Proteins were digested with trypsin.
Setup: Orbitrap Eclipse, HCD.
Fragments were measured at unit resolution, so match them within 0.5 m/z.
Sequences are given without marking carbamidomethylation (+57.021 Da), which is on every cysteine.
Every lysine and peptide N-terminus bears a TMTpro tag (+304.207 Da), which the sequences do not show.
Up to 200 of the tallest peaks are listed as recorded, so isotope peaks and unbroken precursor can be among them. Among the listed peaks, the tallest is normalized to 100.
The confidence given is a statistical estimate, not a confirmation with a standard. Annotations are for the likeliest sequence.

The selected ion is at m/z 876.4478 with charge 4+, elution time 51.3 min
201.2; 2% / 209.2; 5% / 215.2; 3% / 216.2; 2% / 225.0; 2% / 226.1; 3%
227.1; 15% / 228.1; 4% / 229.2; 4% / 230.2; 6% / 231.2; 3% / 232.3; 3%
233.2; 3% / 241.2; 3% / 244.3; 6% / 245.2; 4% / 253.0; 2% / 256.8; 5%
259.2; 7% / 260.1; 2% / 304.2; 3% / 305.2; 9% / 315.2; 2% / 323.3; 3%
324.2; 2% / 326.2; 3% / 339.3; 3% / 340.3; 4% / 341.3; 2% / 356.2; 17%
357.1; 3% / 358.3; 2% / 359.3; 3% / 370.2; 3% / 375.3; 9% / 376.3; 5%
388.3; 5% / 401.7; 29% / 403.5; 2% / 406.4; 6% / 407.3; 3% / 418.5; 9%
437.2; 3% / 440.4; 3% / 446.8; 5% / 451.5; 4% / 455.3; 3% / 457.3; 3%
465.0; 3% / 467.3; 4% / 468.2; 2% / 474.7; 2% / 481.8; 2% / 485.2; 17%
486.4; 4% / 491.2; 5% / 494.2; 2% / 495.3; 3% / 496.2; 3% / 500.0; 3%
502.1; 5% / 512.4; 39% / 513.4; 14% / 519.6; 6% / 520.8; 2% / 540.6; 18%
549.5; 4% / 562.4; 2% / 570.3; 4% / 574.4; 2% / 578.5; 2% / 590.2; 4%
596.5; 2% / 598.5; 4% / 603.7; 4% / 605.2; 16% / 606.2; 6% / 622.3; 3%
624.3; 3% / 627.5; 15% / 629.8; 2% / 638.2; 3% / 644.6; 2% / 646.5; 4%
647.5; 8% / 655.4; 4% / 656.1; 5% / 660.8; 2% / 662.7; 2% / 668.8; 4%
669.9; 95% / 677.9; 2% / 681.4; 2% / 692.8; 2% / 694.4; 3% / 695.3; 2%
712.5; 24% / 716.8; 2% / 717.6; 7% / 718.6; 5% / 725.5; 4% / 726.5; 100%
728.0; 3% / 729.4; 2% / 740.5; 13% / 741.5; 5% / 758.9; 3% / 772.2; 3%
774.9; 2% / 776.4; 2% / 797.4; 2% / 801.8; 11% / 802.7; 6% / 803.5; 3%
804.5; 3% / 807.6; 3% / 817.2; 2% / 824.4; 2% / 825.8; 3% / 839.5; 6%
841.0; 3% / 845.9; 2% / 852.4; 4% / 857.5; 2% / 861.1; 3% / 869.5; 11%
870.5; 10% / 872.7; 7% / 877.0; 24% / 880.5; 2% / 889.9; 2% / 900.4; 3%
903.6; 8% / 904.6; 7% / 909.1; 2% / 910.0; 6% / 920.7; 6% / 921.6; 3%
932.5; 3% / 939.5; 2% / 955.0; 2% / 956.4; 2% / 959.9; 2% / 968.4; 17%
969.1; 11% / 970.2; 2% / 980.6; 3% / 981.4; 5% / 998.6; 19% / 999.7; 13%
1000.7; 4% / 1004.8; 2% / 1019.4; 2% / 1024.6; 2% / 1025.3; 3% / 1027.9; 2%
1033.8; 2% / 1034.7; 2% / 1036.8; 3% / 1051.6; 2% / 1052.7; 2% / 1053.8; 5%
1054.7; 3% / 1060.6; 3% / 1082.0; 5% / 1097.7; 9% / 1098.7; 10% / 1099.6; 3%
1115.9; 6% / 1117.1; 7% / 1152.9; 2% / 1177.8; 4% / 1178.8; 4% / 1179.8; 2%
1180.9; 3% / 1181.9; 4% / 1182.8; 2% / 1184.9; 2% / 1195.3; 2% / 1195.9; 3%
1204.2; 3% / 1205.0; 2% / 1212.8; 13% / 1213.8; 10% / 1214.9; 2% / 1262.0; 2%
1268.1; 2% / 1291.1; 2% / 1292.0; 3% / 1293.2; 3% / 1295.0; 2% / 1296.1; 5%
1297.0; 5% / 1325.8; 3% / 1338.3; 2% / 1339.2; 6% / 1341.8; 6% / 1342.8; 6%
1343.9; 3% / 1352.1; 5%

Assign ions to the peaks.
b6(2+) 669.9, y4 512.4, y8 998.6, b4(2+) 540.6, b11(2+) 968.4, b5(2+) 605.2, y5 627.5, y4 13C 513.4, y8 13C 999.7, y20(2+) or y10 1212.8, y6 740.5, y7 869.5, b1 418.5, y3 375.3, y9 1097.7, b3 647.5, b2 519.6, y11 1341.8, y11 13C 1342.8, y6 13C 741.5

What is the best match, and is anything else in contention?
1. LTQKEEIPEEELNEDVEEIDHAER - 99%

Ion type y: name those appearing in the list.
y3, y4, y5, y6, y7, y8, y9 and y11.

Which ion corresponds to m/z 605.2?
Peak at m/z 605.2, assigned b5(2+): the first 5 residues (LTQKE), charge 2+.

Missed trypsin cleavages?
1, located after K4.

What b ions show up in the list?
b1, b2, b3, b4, b5, b6 and b11.